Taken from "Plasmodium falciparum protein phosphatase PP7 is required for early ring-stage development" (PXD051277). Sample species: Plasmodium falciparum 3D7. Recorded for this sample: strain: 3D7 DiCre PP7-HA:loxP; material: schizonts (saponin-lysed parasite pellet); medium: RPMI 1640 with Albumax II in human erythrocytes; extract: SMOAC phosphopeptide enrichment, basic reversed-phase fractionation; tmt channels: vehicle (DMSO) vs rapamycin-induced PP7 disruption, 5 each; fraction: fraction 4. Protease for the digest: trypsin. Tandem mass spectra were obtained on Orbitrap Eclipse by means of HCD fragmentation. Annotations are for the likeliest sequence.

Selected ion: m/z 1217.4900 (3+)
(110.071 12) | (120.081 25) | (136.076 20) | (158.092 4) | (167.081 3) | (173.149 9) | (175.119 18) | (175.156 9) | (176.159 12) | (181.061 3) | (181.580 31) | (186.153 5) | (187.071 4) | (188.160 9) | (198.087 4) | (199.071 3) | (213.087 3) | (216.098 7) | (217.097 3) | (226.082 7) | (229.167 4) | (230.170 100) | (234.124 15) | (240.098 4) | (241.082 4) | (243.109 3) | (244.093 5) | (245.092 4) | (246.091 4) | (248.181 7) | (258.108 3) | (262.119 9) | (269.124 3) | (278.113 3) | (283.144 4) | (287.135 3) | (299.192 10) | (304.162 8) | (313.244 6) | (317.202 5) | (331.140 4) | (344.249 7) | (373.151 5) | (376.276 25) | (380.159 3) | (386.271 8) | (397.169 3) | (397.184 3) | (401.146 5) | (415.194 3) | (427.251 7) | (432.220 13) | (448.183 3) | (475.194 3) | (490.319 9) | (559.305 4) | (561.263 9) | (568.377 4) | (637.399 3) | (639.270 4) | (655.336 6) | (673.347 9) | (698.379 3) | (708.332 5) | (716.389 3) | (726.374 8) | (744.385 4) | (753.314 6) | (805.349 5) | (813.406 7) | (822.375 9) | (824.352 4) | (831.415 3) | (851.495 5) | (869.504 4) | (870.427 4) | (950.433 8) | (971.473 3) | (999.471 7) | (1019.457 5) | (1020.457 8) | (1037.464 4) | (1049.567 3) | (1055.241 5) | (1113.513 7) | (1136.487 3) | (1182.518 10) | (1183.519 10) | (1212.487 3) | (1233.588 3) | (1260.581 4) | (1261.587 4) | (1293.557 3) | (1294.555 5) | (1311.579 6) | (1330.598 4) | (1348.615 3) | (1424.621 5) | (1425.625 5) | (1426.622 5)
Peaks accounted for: 175.119 = y1 | 304.162 = y2 | 432.220 = y3 | 561.263 = y4 | 708.332 = y5 | 822.375 = y6 | 950.433 = y8 | 397.169 = b1 | 639.270 = b3 | 753.314 = b4 | 824.352 = b5 | 158.092 = y1-NH3 | 287.135 = y2-NH3 | 415.194 = y3-NH3 | 805.349 = y6-NH3 | 1019.457 = y9-H3PO4 | 1182.518 = y10-H3PO4 | 1424.621 = y12-H3PO4 | 427.251 = b2-H3PO4 | 655.336 = b4-H3PO4 | 726.374 = b5-H3PO4 | 813.406 = b6-H3PO4 | 870.427 = b7-H3PO4 | 999.471 = b8-H3PO4 | 1113.513 = b9-H3PO4 | 1260.581 = b10-H3PO4 | 198.087 = int(ASG-H2O) | 216.098 = int(ASG) | 243.109 = int(GAN) | 448.183 = int(GENF) | 120.081 = Imm-F | 136.076 = Imm-Y | 230.170 = cleaved tag | 1183.519 = y10-H3PO4 isotope | 1261.587 = b10-H3PO4 isotope | 1425.625 = y12-H3PO4 isotope | 1426.622 = y12-H3PO4 2nd isotope
Suggested sequence: [TMT6plex]-S[Phospho]QNNASGENFSQMNFYNQYS[Phospho]GANFEQER
Confidence: 85%
Could also be: [TMT6plex]-SQNNAS[Phospho]GENFSQMNFYNQYS[Phospho]GANFEQER (5%)
These differ only in where the modification sits.
Modified residues: a TMT 6/10/11-plex tag on the N-terminus, phosphorylation on S1 and phosphorylation on S20; Molecular formula: C145[13C]4H215N42[15N]O59P2S; Calculated mass: 3649.4446 Da; Explained intensity: 49%; Source protein: Inner membrane complex protein 1c, putative (PF3D7_1003600, Q8IK01); Protein's organism: Plasmodium falciparum; Neutral mass: 3649.448 Da; Residues whose order the peaks leave open: Q2-N3, S6-S20, G21-A22